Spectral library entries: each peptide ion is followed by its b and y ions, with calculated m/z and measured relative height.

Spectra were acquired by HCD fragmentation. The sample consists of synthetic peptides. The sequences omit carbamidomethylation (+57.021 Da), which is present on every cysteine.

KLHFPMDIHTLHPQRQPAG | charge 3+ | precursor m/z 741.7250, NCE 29
849.431 | 100 [y15 2+]
753.400 | 79 [y7]
922.965 | 33 [y16 2+]
526.314 | 25 [b4]
754.407 | 24 [b6]
890.459 | 22 [y8]
677.871 | 21 [y12 2+]
379.245 | 19 [b3]
667.358 | 15 [b11 2+]
991.494 | 15 [y17 2+]
735.887 | 11 [b12 2+]
1003.543 | 10 [y9]
1104.591 | 10 [y10]
244.129 | 10 [y3]
621.329 | 9 [y11 2+]
445.733 | 8 [y8 2+]
869.434 | 8 [b7]
610.816 | 7 [b10 2+]
242.186 | 6 [b2]
735.384 | 5 [y13 2+]
560.292 | 5 [b9 2+]
982.518 | 4 [b8]
552.799 | 4 [y10 2+]
377.204 | 4 [y7 2+]
1119.577 | 4 [b9]
656.347 | 3 [y6]
1241.650 | 3 [y11]
1048.036 | 3 [y18 2+]
528.289 | 3 [y5]
800.904 | 2 [y14 2+]
372.188 | 2 [y4]
147.076 | 2 [y2]

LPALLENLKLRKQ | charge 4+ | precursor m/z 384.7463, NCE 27
474.965 | 100 [y12 3+]
571.356 | 89 [y9 2+]
627.898 | 61 [y10 2+]
663.417 | 57 [y11 2+]
514.814 | 40 [y8 2+]
282.181 | 39 [b3]
450.293 | 35 [y7 2+]
544.357 | 25 [y4]
395.265 | 24 [b4]
393.271 | 18 [y6 2+]
672.452 | 17 [y5]
336.729 | 13 [y5 2+]
431.272 | 9 [y3]
418.935 | 8 [y10 3+]
211.144 | 8 [b2]
147.076 | 6 [y1]
300.531 | 4 [y7 3+]
899.578 | 4 [y7]
275.171 | 4 [y2]
785.536 | 4 [y6]
553.353 | 3 [b10 2+]
442.614 | 3 [y11 3+]
1028.621 | 3 [y8]
508.349 | 3 [b5]
381.240 | 3 [y9 3+]
272.682 | 2 [y4 2+]
751.435 | 2 [b7]
262.517 | 1 [y6 3+]
343.545 | 1 [y8 3+]
637.392 | 1 [b6]
1141.705 | 1 [y9]
496.811 | 1 [b9 2+]
216.140 | 1 [y3 2+]

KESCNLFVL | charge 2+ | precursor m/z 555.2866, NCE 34
732.334 | 100 [b6]
879.403 | 89 [b7]
132.102 | 65 [y1]
231.170 | 60 [y2]
619.250 | 54 [b5]
366.671 | 23 [b6 2+]
978.471 | 20 [b8]
310.129 | 19 [b5 2+]
505.208 | 5 [b4]
852.428 | 5 [y7]
258.145 | 4 [b2]
345.177 | 3 [b3]
440.205 | 2 [b7 2+]
378.239 | 1 [y3]
489.739 | 1 [b8 2+]

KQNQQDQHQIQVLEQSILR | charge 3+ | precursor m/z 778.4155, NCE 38
858.504 | 100 [y7]
957.573 | 84 [y8]
1085.631 | 83 [y9]
568.266 | 80 [b9 2+]
1198.715 | 78 [y10]
175.119 | 76 [y1]
745.420 | 59 [y6]
504.236 | 52 [b8 2+]
616.378 | 39 [y5]
870.406 | 35 [b7]
742.348 | 31 [b6]
1007.465 | 30 [b8]
1326.774 | 28 [y11]
488.319 | 25 [y4]
624.808 | 19 [b10 2+]
688.837 | 16 [b11 2+]
257.161 | 13 [b2]
371.204 | 11 [b3]
738.371 | 11 [b12 2+]
288.203 | 6 [y2]
1463.833 | 6 [y12]
1135.524 | 5 [b9]
401.287 | 5 [y3]

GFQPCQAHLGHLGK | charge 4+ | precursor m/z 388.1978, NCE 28
406.545 | 100 [y11 3+]
560.788 | 40 [y10 2+]
147.113 | 39 [y1]
511.299 | 33 [y5]
204.134 | 31 [y2]
624.383 | 27 [y6]
205.097 | 22 [b2]
317.218 | 17 [y3]
381.224 | 16 [y7 2+]
416.743 | 13 [y8 2+]
480.772 | 11 [y9 2+]
761.442 | 9 [y7]
454.277 | 7 [y4]
832.479 | 4 [y8]
312.695 | 4 [y6 2+]
609.314 | 3 [y11 2+]

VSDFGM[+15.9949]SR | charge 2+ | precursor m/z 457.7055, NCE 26
815.335 | 100 [y7]
728.303 | 98 [y6]
613.276 | 58 [y5]
466.208 | 54 [y4]
187.108 | 49 [b2]
302.135 | 20 [b3]
307.142 | 9 [y5 2+]
408.171 | 6 [y7 2+]
449.203 | 4 [b4]
262.151 | 4 [y2]
409.186 | 4 [y3]
364.655 | 3 [y6 2+]
175.119 | 2 [y1]
506.225 | 1 [b5]

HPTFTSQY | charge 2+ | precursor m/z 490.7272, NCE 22
182.081 | 100 [y1]
799.373 | 89 [b7]
584.283 | 36 [b5]
671.315 | 34 [b6]
235.119 | 11 [b2]
310.140 | 9 [y2]
483.235 | 9 [b4]
397.172 | 5 [y3]
292.645 | 4 [b5 2+]
336.161 | 3 [b6 2+]
336.167 | 3 [b3]